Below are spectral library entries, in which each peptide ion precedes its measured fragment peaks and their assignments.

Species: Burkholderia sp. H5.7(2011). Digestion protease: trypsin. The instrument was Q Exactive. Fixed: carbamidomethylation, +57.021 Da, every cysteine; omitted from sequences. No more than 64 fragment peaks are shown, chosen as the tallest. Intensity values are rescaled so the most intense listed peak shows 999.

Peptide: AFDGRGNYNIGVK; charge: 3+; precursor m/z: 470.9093
• 120.081 / 999 = immonium F
• 596.806 / 818 = y11²⁺
• 191.118 / 567 = a2
• 129.102 / 348 = y1-H2O
• 539.294 / 339 = y10²⁺
• 147.113 / 304 = y1
• 462.229 / 230
• 670.340 / 226 = y12²⁺
• 136.075 / 190 = immonium Y
• 130.086 / 187 = y1-NH3
• 464.246 / 167
• 947.430 / 154
• 303.202 / 139 = y3
• 777.317 / 106
• 726.370 / 95
• 175.119 / 91
• 1046.511 / 82
• 563.314 / 78
• 1018.503 / 76
• 219.112 / 72 = b2
• 199.180 / 69
• 624.357 / 62
• 862.411 / 61
• 110.071 / 61
• 840.519 / 58
• 246.180 / 57 = y2
• 101.071 / 51
• 588.291 / 50 = y11-NH3²⁺
• 924.395 / 46
• 209.147 / 46
• 233.164 / 45
• 867.532 / 43
• 663.280 / 42
• 890.398 / 42
• 258.145 / 41
• 216.098 / 40
• 102.055 / 39
• 416.286 / 38 = y4
• 577.332 / 38
• 198.087 / 38
• 389.165 / 38
• 187.144 / 37
• 696.388 / 37
• 587.799 / 36 = y11-H2O²⁺
• 185.165 / 35
• 1047.496 / 34
• 363.201 / 32
• 1094.501 / 31
• 697.406 / 21
• 662.308 / 21
• 698.432 / 21
• 143.118 / 20
• 357.698 / 20
• 714.410 / 20
• 585.356 / 20
• 169.133 / 20
• 297.192 / 19
• 215.138 / 19
• 903.466 / 19
• 276.154 / 19
• 616.408 / 18
• 813.409 / 18
• 866.532 / 18
• 227.175 / 18
Posterior probability: 99%

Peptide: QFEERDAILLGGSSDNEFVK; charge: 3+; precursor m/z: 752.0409
• 1039.472 / 999 = y10
• 990.475 / 592 = b8 13C
• 989.471 / 568 = b8
• 1103.559 / 453 = b9 13C
• 1102.555 / 412 = b9
• 972.449 / 384 = b8-NH3
• 876.385 / 370 = b7
• 982.448 / 289 = y9
• 1085.533 / 285 = b9-NH3
• 1153.561 / 266 = y11 13C
• 859.358 / 255 = b7-NH3
• 486.233 / 244 = b8-H2O²⁺
• 1152.560 / 232 = y11
• 543.276 / 222
• 429.691 / 201 = b7-H2O²⁺
• 838.396 / 180 = y7
• 636.337 / 177 = y5
• 438.697 / 171 = b7²⁺
• 925.431 / 158 = y8
• 199.181 / 146 = int IL-CO
• 393.249 / 146 = y3
• 542.776 / 145 = b9-H2O²⁺
• 1074.560 / 141 = a9
• 961.477 / 140 = a8
• 971.455 / 137 = b8-H2O
• 571.307 / 135
• 495.740 / 114 = b8²⁺ 13C
• 495.239 / 112 = b8²⁺
• 1084.548 / 101 = b9-H2O
• 1022.458 / 98
• 246.182 / 94 = y2
• 858.369 / 91 = b7-H2O
• 231.112 / 91
• 1021.466 / 82 = y10-H2O
• 1057.547 / 80
• 472.236 / 80
• 481.243 / 77
• 944.444 / 76
• 861.404 / 75
• 788.323 / 75 = b6-NH3
• 227.176 / 73 = int IL
• 1266.628 / 73
• 276.134 / 72 = b2
• 171.113 / 71 = int LG
• 394.174 / 70 = b6-H2O²⁺
• 248.139 / 66 = a2
• 945.460 / 65
• 157.134 / 65
• 208.057 / 61
• 1216.636 / 58
• 394.669 / 57 = b6-NH3²⁺
• 805.347 / 56 = b6
• 922.921 / 55 = b17-NH3²⁺
• 794.292 / 55
• 630.200 / 55
• 893.376 / 54
• 391.162 / 54 = int NEF
• 848.379 / 53
• 975.483 / 53
• 522.290 / 51 = y4
• 746.368 / 50 = p-NH3³⁺
• 175.120 / 49
• 551.780 / 49 = b9²⁺
• 228.135 / 48 = int LGG
Posterior probability: 99%

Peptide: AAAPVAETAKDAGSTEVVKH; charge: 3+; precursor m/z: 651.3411
• 156.077 / 999 = y1
• 143.081 / 874 = b2
• 771.890 / 837 = y15²⁺
• 193.097 / 817
• 580.302 / 766 = y17³⁺
• 869.952 / 721 = y17²⁺
• 169.133 / 540
• 278.113 / 469
• 136.075 / 426
• 169.097 / 414
• 772.871 / 403
• 214.119 / 322 = b3
• 821.423 / 275 = y16²⁺
• 815.425 / 254
• 197.128 / 249
• 641.336 / 238
• 284.172 / 222 = y2
• 221.092 / 218
• 905.473 / 208 = y18²⁺
• 773.361 / 186
• 736.367 / 169 = y14²⁺
• 856.459 / 161 = y8
• 268.165 / 161 = int APV
• 679.834 / 156
• 866.887 / 143
• 1086.531 / 139
• 616.623 / 137
• 155.081 / 132
• 1042.501 / 131 = y10
• 671.843 / 127 = y13²⁺
• 540.289 / 125
• 397.206 / 122 = int PVAE
• 680.322 / 121
• 603.979 / 121 = y18³⁺
• 141.102 / 115
• 383.238 / 110 = y3
• 629.299 / 110
• 740.859 / 109
• 1455.725 / 108
• 868.456 / 107
• 228.170 / 104
• 595.292 / 102
• 375.169 / 101
• 1259.592 / 98
• 927.482 / 93 = y9
• 799.429 / 93 = y7
• 303.662 / 92
• 812.404 / 89
• 754.409 / 88
• 1387.698 / 88
• 764.353 / 87
• 574.296 / 87
• 847.398 / 83
• 679.329 / 80
• 636.310 / 80
• 403.229 / 79
• 678.832 / 76
• 482.308 / 56 = y4
• 1358.644 / 53
• 569.294 / 53 = int PVAETA
• 187.071 / 52
• 732.355 / 52
• 712.391 / 51 = y6
• 621.321 / 50 = y12²⁺
Posterior probability: 99%

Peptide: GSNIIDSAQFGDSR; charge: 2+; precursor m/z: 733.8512
• 982.425 / 999 = y9
• 1095.509 / 939 = y10
• 259.104 / 582 = b3
• 262.151 / 570 = y2
• 867.397 / 501 = y8
• 344.193 / 476 = a4
• 372.188 / 416 = b4
• 709.327 / 184 = y6
• 780.365 / 175 = y7
• 200.140 / 170 = int NI-CO
• 581.268 / 168 = y5
• 327.166 / 137
• 434.200 / 121 = y4
• 440.253 / 119
• 129.103 / 102
• 241.093 / 94 = b3-H2O
• 175.119 / 92 = y1
• 228.135 / 85 = int NI
• 231.109 / 79 = a3
• 326.182 / 77
• 1208.589 / 66 = y11
• 457.283 / 61
• 1077.499 / 60 = y10-H2O
• 485.273 / 58 = b5
• 964.415 / 58 = y9-H2O
• 260.111 / 52
• 468.247 / 48 = b5-NH3
• 315.167 / 46 = int SNI
• 145.061 / 42 = b2
• 309.155 / 42
• 1105.502 / 37
• 692.296 / 37 = y6-NH3
• 354.177 / 35 = b4-H2O
• 591.360 / 34
• 127.050 / 32 = b2-H2O
• 147.113 / 32
• 860.435 / 31
• 136.076 / 30
• 110.072 / 28
• 183.113 / 28
• 974.528 / 27
• 564.242 / 27 = y5-NH3
• 202.082 / 27 = int SN
• 101.071 / 27 = immonium Q
• 199.181 / 25
• 355.162 / 24 = b4-NH3
• 869.389 / 23
• 599.322 / 22
• 240.135 / 22
• 613.846 / 22
• 169.097 / 22
• 184.072 / 21 = int SN-H2O
• 1079.490 / 21
• 377.177 / 21 = y3
• 333.176 / 21
• 966.397 / 20
• 1106.482 / 20
• 973.524 / 20
• 242.076 / 19 = b3-NH3
• 158.093 / 19 = y1-NH3
• 303.685 / 18
• 670.402 / 16
• 341.218 / 13 = int NII
• 450.233 / 13
Posterior probability: 99%

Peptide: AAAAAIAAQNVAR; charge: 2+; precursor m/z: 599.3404
• 731.405 / 999
• 730.402 / 991
• 214.119 / 919 = b3
• 844.490 / 736
• 129.102 / 653
• 915.527 / 648
• 285.156 / 645 = b4
• 819.397 / 548
• 86.097 / 529 = immonium L/I
• 143.081 / 508 = b2
• 659.365 / 485
• 356.193 / 480 = b5
• 843.489 / 468
• 729.401 / 406 = y7
• 175.119 / 365 = y1
• 601.352 / 349
• 169.097 / 330
• 970.532 / 323
• 914.523 / 317
• 120.081 / 290
• 658.365 / 272 = y6
• 675.341 / 255
• 485.770 / 253
• 328.200 / 243 = y3-NH3
• 986.564 / 243
• 84.081 / 207
• 115.087 / 199 = a2
• 257.161 / 193 = a4
• 842.483 / 185 = y8
• 240.134 / 184
• 762.376 / 173
• 505.235 / 170
• 311.172 / 159
• 588.326 / 157
• 591.823 / 141
• 110.072 / 131
• 303.658 / 131
• 999.461 / 130
• 136.076 / 129
• 779.385 / 127
• 873.475 / 125
• 1057.595 / 123
• 399.243 / 121
• 398.238 / 119
• 390.209 / 118
• 427.227 / 105
• 985.555 / 102
• 587.326 / 102 = y5
• 1086.495 / 102
• 486.780 / 97
• 246.156 / 95 = y2
• 200.138 / 94
• 469.280 / 64 = b6
• 451.718 / 60
• 327.204 / 60 = int AAAI
• 84.045 / 60 = immonium Q-NH3
• 147.113 / 59
• 207.113 / 56
• 157.134 / 55
• 973.536 / 55
• 816.460 / 53
• 230.151 / 47
• 778.390 / 46
• 744.351 / 45
Posterior probability: 99%

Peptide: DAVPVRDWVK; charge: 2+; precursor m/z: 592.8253
• 899.509 / 999 = y7
• 187.071 / 629 = b2
• 450.258 / 547 = y7²⁺
• 129.102 / 343 = y1-H2O
• 147.113 / 326 = y1
• 753.396 / 261 = b7
• 84.081 / 212 = immonium K-NH3
• 130.086 / 208 = y1-NH3
• 120.081 / 207
• 86.097 / 204
• 159.077 / 191 = a2
• 819.394 / 136
• 771.414 / 127
• 939.470 / 119 = b8
• 104.053 / 111
• 1038.529 / 104 = b9
• 1010.538 / 104 = a9
• 136.076 / 98
• 286.138 / 93 = b3
• 1039.555 / 86
• 175.118 / 85
• 143.118 / 81 = int AV-CO
• 654.337 / 77 = int PVRDW
• 499.793 / 77 = y8²⁺
• 183.113 / 73
• 130.065 / 70
• 207.113 / 70
• 432.261 / 67 = y3
• 950.425 / 67
• 882.488 / 66 = y7-NH3
• 725.416 / 66
• 881.494 / 64 = y7-H2O
• 155.118 / 62
• 254.150 / 61
• 468.255 / 59 = int PVRD
• 246.181 / 57 = y2
• 241.117 / 57
• 451.269 / 57
• 208.273 / 51
• 675.344 / 50
• 802.443 / 48
• 390.209 / 48
• 235.107 / 47
• 171.113 / 46 = int AV
• 762.374 / 42
• 998.569 / 42 = y8
• 505.234 / 41
• 258.145 / 40 = a3
• 325.187 / 40
• 185.129 / 38
• 101.071 / 37
• 110.072 / 37
• 363.208 / 36
• 201.124 / 36
• 887.458 / 35
• 159.092 / 35 = immonium W
• 584.311 / 34 = p-NH3²⁺
• 1037.469 / 34
• 327.672 / 34
• 84.045 / 34
• 626.343 / 34
• 303.663 / 33
• 441.745 / 32 = y7-NH3²⁺
• 169.134 / 32
Posterior probability: 99%